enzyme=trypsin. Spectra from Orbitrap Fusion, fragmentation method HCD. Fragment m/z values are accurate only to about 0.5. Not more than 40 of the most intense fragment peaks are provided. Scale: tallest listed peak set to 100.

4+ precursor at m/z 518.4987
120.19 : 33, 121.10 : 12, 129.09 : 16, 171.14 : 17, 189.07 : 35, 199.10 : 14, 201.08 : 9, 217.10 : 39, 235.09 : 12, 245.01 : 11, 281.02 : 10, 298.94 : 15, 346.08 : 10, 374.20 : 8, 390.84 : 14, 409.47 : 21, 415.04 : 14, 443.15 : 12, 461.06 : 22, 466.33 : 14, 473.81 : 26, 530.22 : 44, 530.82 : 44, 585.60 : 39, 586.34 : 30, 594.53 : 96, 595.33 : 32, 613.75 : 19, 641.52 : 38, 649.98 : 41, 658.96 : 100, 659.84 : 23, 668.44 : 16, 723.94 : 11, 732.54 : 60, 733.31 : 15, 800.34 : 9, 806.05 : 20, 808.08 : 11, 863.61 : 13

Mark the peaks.
y7 2+ (409.47); y8 2+ +E (473.81); y9 2+ +L (530.22); y10 2+ +Q (594.53); y11 2+ +E (658.96); y12 2+ +F (732.54); y13 2+ +F (806.05); y14 2+ +D (863.61); b2 +SE (217.10); b3 +E (346.08); b4 +D (461.06); y1-H2O (129.09); y2-NH3 (201.08); y7-NH3 (800.34); b2-H2O (199.10); b4-H2O (443.15); a2 (189.07); F immonium (120.19)

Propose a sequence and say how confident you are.
SEEDFFEQLESARREAK [0.99]

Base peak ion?
m/z: 658.96 | Ion: y11 2+ | Description: the last 11 residues (EQLESARREAK), charge 2+

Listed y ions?
y7, y8, y9, y10, y11, y12, y13 and y14.